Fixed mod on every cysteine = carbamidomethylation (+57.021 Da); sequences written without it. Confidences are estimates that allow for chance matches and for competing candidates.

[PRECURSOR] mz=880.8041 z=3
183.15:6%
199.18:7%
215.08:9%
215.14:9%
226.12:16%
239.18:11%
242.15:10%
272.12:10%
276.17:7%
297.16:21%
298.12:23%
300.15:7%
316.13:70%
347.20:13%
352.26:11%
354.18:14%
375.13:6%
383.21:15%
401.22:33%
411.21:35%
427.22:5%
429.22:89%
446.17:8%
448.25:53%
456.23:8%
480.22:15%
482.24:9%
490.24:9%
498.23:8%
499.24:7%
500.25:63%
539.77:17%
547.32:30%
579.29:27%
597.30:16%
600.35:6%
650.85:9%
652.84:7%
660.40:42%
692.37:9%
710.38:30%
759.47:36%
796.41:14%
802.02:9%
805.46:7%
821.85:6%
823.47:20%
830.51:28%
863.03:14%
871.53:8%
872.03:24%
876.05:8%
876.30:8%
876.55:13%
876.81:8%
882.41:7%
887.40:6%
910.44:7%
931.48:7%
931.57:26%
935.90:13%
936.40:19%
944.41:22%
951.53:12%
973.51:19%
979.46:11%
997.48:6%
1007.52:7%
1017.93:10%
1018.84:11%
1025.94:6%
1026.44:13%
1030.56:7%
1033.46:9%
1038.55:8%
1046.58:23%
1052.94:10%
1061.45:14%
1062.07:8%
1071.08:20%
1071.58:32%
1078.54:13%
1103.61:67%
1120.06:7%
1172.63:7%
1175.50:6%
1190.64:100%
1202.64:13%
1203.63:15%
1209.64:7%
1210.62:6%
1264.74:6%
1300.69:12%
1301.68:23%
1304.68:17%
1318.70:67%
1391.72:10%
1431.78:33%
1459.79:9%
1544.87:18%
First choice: (+26)-MGTLAPQAGGSVLIQSGDTAVLVTATR (fair)
Interpreted peaks: 215.08 is b2, 215.14 is internal TL, 226.12 is internal PQ, 242.15 is internal IQ, 276.17 is y2, 297.16 is internal APQ, 298.12 is b3-H2O, 316.13 is b3, 347.20 is y3, 354.18 is internal PQAG, 401.22 is a4, 411.21 is b4-H2O, 429.22 is b4, 448.25 is y4, 482.24 is b5-H2O, 498.23 is internal PQAGGS, 500.25 is b5, 547.32 is y5, 597.30 is b6, 650.85 is y13-H2O^2, 660.40 is y6, 759.47 is y7, 796.41 is b8, 830.51 is y8, 910.44 is b10, 979.46 is b11-H2O, 997.48 is b11, 1046.58 is y10, 1062.07 is y22-H2O^2, 1071.08 is y22^2, 1071.58 is y22^2 iso1, 1078.54 is b12-H2O, 1103.61 is y11, 1172.63 is y12-H2O, 1190.64 is y12, 1209.64 is b13, 1300.69 is y13-H2O, 1301.68 is y13-NH3, 1318.70 is y13, 1431.78 is y14, 1544.87 is y15

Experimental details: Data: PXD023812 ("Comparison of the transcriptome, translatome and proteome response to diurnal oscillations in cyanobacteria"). The sample material stems from Synechocystis sp. PCC 6803 substr. GT-I. Experimental condition: strain: PCC 6803 substrain GT-I; material: cells; medium: BG-11; setting: turbidostat photobioreactor, artificial day-night light regime, 7% CO2. Proteins were cut into peptides with trypsin. The instrument was Q Exactive HF, and the fragmentation method was HCD.